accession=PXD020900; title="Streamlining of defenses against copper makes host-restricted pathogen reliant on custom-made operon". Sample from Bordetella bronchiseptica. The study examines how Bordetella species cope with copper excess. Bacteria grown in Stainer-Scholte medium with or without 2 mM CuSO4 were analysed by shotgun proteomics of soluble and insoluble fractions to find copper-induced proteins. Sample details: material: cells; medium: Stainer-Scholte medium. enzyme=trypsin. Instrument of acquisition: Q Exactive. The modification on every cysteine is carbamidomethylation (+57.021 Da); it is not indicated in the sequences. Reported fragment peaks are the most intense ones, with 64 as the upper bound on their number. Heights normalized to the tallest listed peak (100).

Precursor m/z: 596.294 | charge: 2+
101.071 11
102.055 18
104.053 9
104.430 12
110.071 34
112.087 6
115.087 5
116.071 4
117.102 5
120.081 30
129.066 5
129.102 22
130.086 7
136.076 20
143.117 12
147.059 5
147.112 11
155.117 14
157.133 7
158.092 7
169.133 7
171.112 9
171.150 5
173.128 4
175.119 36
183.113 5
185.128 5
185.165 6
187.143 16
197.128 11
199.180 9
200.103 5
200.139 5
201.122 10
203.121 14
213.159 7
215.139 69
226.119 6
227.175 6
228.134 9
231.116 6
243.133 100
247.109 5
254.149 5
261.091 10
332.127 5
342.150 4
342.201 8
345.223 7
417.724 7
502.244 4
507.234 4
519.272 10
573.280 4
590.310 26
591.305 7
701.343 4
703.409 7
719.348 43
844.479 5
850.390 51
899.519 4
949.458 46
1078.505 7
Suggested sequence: IEVWM[Oxidation]DGGIR
P(correct): 0.99
Mods: oxidation on M5
Elemental formula: C52H82N14O16S
Theoretical neutral mass: 1190.5754 Da
Share of listed intensity explained: 43%
Backbone bonds with an ion: 5 of 9
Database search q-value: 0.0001
Protein's organism: Bordetella bronchiseptica
Explained peaks:
101.071 11 n/a
102.055 18 Imm-E
104.053 9 Imm-M
104.430 12 n/a
110.071 34 n/a
112.087 6 Imm-R-NH3
115.087 5 n/a
116.071 4 n/a
117.102 5 n/a
120.081 30 n/a
129.066 5 n/a
129.102 22 n/a
130.086 7 n/a
136.076 20 n/a
143.117 12 n/a
147.059 5 n/a
147.112 11 n/a
155.117 14 n/a
157.133 7 n/a
158.092 7 y1-NH3
169.133 7 n/a
171.112 9 n/a
171.150 5 n/a
173.128 4 n/a
175.119 36 y1
183.113 5 n/a
185.128 5 n/a
185.165 6 n/a
187.143 16 n/a
197.128 11 n/a
199.180 9 n/a
200.103 5 n/a
200.139 5 n/a
201.122 10 n/a
203.121 14 n/a
213.159 7 n/a
215.139 69 a2
226.119 6 n/a
227.175 6 n/a
228.134 9 int(GGI)
231.116 6 n/a
243.133 100 b2
247.109 5 n/a
254.149 5 n/a
261.091 10 n/a
332.127 5 n/a
342.150 4 n/a
342.201 8 b3
345.223 7 y3
417.724 7 n/a
502.244 4 n/a
507.234 4 n/a
519.272 10 n/a
573.280 4 n/a
590.310 26 n/a
591.305 7 n/a
701.343 4 n/a
703.409 7 n/a
719.348 43 n/a
844.479 5 n/a
850.390 51 y7
899.519 4 n/a
949.458 46 y8
1078.505 7 y9